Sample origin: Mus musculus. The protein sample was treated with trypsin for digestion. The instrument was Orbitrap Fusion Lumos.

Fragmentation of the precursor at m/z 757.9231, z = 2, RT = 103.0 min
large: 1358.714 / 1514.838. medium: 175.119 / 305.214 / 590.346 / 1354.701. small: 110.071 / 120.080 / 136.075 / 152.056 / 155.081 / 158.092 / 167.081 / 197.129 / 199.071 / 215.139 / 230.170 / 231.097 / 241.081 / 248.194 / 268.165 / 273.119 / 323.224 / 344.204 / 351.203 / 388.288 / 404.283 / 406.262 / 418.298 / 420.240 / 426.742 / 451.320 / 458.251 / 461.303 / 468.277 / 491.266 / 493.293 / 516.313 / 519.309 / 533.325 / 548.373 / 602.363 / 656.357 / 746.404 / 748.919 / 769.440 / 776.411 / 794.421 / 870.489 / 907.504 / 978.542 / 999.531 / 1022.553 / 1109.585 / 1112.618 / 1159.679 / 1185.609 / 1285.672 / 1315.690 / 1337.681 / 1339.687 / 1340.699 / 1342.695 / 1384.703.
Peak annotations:
175.12 → y1
516.31 → y4
746.40 → y6
1022.55 → y8
1109.59 → y9
406.26 → b1
493.29 → b2
656.36 → b3
769.44 → b4
870.49 → b5
999.53 → b6
1112.62 → b7
158.09 → y1-NH3
273.12 → y2-NH3
748.92 → p-H2O++
1514.84 → p
136.08 → immonium Y
305.21 → intact tag
First choice: [+304.2071]-TSYLTELIDR
Reliability: firm, 99%
Next best: none
Mods: a TMTpro tag on the N-terminus | Molecular formula: C61[13C]7H112N14[15N]2O22 | Error: +0.3 ppm | Intensity explained: 32% | Bonds covered: 8 of 9 | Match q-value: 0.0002 | Observed mass: 1513.832 Da